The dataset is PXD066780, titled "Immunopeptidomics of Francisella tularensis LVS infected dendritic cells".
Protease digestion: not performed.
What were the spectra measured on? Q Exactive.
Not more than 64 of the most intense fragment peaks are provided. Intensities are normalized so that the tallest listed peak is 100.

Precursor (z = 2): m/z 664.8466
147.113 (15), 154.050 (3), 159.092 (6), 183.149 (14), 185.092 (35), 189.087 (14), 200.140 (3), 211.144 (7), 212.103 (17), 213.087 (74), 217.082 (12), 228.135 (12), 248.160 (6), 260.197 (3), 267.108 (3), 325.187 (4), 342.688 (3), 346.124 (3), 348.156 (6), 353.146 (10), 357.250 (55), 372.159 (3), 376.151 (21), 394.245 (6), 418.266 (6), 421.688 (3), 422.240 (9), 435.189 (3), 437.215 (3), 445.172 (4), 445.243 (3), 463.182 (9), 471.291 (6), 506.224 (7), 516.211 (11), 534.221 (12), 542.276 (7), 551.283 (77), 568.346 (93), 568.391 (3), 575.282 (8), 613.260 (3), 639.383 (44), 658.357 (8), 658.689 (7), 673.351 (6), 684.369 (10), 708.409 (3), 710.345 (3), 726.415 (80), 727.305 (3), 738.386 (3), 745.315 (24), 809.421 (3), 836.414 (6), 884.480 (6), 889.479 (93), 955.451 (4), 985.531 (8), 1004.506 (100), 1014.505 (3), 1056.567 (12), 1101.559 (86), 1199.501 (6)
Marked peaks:
| m/z | ion |
|---|---|
| 147.113 | y1 +K |
| 260.197 | y2 +I |
| 357.250 | y3 +P |
| 471.291 | y4 +N |
| 568.346 | y5 +P |
| 639.383 | y6 +A |
| 726.415 | y7 +S |
| 889.479 | y8 +Y |
| 445.243 | y8^2+ |
| 1004.506 | y9 +D |
| 1101.559 | y10 +P |
| 551.283 | y10^2+ |
| 228.135 | b3 +GGL |
| 325.187 | b4 +P |
| 708.409 | y7-H2O |
| 542.276 | y10-H2O^2+ |
| 200.140 | a3 |
| 183.149 | LP-CO internal |
| 185.092 | PD-CO internal |
| 211.144 | LP internal |
| 212.103 | PN internal |
| 213.087 | PD internal |
| 376.151 | PDY internal |
| 422.240 | PNPI internal |
| 463.182 | PDYS internal |
| 534.221 | PDYSA internal |
Likeliest peptide: GGLPDYSAPNPIK
Confidence: 0.99
Mass error: +1.1 ppm
Share of listed intensity explained: 79%
Bond coverage: 10 of 12
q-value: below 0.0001
Protein match: Extracellular sulfatase Sulf-2 (Sulf2, Q8CFG0)
Protein positions: 591-603
Residues the ladder does not order: G1-L3